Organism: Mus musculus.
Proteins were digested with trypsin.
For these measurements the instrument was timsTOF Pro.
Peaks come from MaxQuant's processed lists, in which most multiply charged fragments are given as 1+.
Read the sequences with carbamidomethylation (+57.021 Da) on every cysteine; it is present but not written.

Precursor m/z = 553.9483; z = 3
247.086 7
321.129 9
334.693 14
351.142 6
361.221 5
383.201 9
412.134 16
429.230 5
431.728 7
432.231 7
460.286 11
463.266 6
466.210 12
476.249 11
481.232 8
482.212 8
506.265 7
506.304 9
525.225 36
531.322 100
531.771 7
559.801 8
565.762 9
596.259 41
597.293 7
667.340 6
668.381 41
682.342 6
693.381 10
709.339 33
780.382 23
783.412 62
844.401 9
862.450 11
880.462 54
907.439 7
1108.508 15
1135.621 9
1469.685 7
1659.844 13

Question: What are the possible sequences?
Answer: NCHLAIAPN(deam)HAVVSR
Est. probability: 99%

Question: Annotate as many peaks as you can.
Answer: 531.322 = y5, 783.412 = y7, 880.462 = y8, 668.381 = y6, 596.259 = b5, 525.225 = b4, 709.339 = b6, 780.382 = b7, 412.134 = b3, 334.693 = y6++, 862.450 = y8-H2O, 476.249 = y9++, 460.286 = y4, 693.381 = y13++, 383.201 = y7-H2O++, 1135.621 = y11, 559.801 = y11-NH3++, 247.086 = a2, 432.231 = y8-H2O++ isotope, 431.728 = y8-H2O++, 361.221 = y3

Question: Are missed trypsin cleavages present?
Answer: There are none.